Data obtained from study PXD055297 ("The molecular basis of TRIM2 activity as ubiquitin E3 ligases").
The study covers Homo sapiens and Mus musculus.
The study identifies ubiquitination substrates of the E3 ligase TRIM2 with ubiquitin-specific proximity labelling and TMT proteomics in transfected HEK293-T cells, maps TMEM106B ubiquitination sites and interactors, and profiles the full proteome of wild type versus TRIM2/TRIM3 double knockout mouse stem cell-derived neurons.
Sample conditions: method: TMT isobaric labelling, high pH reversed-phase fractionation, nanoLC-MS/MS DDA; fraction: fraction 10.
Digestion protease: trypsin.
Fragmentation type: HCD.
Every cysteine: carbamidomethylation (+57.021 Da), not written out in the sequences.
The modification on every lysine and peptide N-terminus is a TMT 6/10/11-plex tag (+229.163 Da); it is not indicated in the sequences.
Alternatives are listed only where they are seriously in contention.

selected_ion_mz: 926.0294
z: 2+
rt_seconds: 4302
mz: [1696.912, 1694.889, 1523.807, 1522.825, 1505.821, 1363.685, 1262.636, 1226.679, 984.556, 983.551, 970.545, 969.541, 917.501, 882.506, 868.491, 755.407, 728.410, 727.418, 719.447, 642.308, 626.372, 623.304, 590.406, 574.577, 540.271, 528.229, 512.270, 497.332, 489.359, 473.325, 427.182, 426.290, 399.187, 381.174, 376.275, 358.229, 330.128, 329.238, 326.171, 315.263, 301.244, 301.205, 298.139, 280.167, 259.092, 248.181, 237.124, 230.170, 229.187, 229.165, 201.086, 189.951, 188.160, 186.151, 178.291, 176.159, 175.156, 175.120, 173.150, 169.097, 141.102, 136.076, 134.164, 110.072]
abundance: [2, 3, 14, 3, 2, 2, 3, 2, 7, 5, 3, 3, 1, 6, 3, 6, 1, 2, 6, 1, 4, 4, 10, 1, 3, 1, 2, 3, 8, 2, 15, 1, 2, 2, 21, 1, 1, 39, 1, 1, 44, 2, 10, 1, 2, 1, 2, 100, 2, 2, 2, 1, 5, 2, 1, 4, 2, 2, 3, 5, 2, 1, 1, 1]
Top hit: VPAEEITYETLK
Confidence in the match: 99%
Chemical formula: C79[13C]8H141N15[15N]2O26; Precursor error: -0.0 ppm; Measured neutral mass: 1850.044 Da
Matched peaks: 376.275 -> y(1) +K, 489.359 -> y(2) +L, 590.406 -> y(3) +T, 719.447 -> y(4) +E, 882.506 -> y(5) +Y, 983.551 -> y(6) +T, 1522.825 -> y(11), 329.238 -> b(1) +V, 426.290 -> b(2) +P, 497.332 -> b(3) +A, 626.372 -> b(4) +E, 755.407 -> b(5) +E, 868.491 -> b(6) +I, 969.541 -> b(7) +T, 301.244 -> a(1), 727.418 -> a(5), 917.501 -> p-17^2, 141.102 -> int(PA-28), 169.097 -> int(PA), 201.086 -> int(AE), 259.092 -> int(EE), 298.139 -> int(PAE), 330.128 -> int(AEE), 427.182 -> int(PAEE), 136.076 -> imm Y, 230.170 -> whole tag, 970.545 -> b(7) M+1